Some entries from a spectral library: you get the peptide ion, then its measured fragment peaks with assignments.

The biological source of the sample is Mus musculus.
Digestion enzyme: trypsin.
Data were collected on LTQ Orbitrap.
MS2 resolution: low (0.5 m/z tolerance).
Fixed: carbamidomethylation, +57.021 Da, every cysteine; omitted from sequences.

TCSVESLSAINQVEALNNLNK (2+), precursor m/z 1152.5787
602.5:0.306 (y5)
715.5:0.141 (y6)
741.3:0.055
759.5:0.059 (b7-H2O)
769.3:0.071 (y7-NH3)
786.4:0.457 (y7)
828.6:0.062
890.4:0.068
899.5:0.110
915.5:0.491 (y8)
919.5:0.057
935.3:0.065 (b9)
939.3:0.069
948.0:0.051
969.7:0.051 (y18-H2O^2)
978.7:0.095 (y18^2)
1012.4:0.112
1013.7:0.051
1014.6:0.296 (y9)
1030.2:0.185
1038.3:0.148
1048.5:0.181 (b10)
1071.2:0.056
1076.4:0.051
1099.4:0.093
1108.7:0.151
1109.6:0.256
1111.2:0.115
1119.5:0.216
1120.2:0.211
1125.5:0.119 (y10-NH3)
1126.3:0.078 (y10-NH3+i)
1130.1:0.066
1133.9:0.090
1134.8:0.490
1135.7:0.338
1238.8:0.052 (y11-H2O)
1239.6:0.126 (y11-NH3)
1256.6:1.000 (y11)
1272.4:0.063 (b12-H2O)
1290.3:0.100
1363.7:0.071
1364.9:0.051
1369.8:0.341 (y12)
1371.6:0.103 (b13-H2O)
1389.6:0.280 (b13)
1423.7:0.058 (y13-NH3)
1440.6:0.315 (y13)
1441.6:0.052 (y13+i)
1500.8:0.085 (b14-H2O)
1518.6:0.134 (b14)
1527.7:0.604 (y14)
1589.2:0.054
1589.9:0.105 (b15)
1640.7:0.119 (y15)
1666.6:0.062
1684.6:0.080 (b16-H2O)
1702.6:0.291 (b16)
1727.9:0.156 (y16)
1816.7:0.083 (b17)
1837.2:0.056
1838.1:0.077
1839.0:0.059
1856.9:0.095 (y17)
Probability correct: 99%